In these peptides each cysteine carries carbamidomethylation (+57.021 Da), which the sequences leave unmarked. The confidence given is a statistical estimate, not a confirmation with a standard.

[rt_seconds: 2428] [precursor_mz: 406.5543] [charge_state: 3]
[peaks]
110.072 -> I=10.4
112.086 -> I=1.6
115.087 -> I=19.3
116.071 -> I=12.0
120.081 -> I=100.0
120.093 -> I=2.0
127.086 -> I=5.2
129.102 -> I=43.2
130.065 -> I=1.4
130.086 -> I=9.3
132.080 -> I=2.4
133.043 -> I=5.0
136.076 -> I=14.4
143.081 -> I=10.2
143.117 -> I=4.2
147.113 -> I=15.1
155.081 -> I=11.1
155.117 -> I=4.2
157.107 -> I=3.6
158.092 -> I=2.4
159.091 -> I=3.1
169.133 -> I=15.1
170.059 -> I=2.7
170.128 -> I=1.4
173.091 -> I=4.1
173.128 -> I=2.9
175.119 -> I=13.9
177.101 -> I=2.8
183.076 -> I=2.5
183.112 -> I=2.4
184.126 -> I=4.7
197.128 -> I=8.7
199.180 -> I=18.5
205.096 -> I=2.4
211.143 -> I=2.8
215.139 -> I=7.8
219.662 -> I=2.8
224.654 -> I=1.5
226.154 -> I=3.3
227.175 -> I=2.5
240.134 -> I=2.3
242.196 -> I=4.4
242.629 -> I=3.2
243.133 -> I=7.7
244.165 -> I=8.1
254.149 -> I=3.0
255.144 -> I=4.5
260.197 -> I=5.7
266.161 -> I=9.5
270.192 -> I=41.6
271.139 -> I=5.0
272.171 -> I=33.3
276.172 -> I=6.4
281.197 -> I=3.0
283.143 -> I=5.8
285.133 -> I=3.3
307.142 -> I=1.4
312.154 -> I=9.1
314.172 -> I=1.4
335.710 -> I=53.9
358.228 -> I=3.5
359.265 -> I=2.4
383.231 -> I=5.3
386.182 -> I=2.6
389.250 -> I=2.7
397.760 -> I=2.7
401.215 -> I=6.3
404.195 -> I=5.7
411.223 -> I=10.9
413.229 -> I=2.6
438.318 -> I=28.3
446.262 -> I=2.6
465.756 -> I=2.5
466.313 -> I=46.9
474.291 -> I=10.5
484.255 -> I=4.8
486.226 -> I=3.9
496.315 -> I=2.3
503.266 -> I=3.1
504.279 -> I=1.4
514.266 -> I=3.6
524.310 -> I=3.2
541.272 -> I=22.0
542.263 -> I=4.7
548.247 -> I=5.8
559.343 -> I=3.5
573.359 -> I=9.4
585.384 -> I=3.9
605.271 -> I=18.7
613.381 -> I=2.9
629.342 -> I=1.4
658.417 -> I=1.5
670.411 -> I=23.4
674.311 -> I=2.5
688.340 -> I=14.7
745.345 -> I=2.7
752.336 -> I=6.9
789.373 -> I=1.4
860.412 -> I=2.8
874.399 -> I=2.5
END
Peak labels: 175.119 y1 | 272.171 y2 | 401.215 y3 | 548.247 y4 | 605.271 y5 | 752.336 y6 | 270.192 b2 | 184.126 b3++ | 466.313 b4 | 613.381 b5 | 670.411 b6 | 335.710 b6++ | 157.107 y1-H2O | 158.092 y1-NH3 | 255.144 y2-NH3 | 484.255 y4-CH4SO | 541.272 y5-CH4SO | 688.340 y6-CH4SO | 127.086 b2-NH3++ | 224.654 b4-H2O++ | 242.196 a2 | 438.318 a4 | 585.384 a5 | 169.133 PV-CO internal | 177.101 FG-CO internal | 197.128 PV internal | 205.096 FG internal | 211.143 LP internal | 112.086 Imm-R-NH3 | 120.081 Imm-F
Leading candidate: RLPVFGM(+15.99)EPR (0.99)
Formula: C54H88N16O14S | Theoretical neutral mass: 1216.6387 Da | Precursor error: +2.0 ppm | Share of listed intensity explained: 55% | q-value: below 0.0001 | Protein: CCN family member 1 (CCN1, O00622) | Measured neutral mass: 1216.641 Da | Residues the ladder does not order: R1-L2

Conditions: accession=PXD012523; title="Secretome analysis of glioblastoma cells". Sample species: Homo sapiens. Sample details: strain: LN308 glioblastoma cell line; material: conditioned medium (secretome); medium: serum-free DMEM; extract: ethanol-precipitated proteins, tryptic digest. Digestion: trypsin. Fragmentation: HCD; instrument: Q Exactive.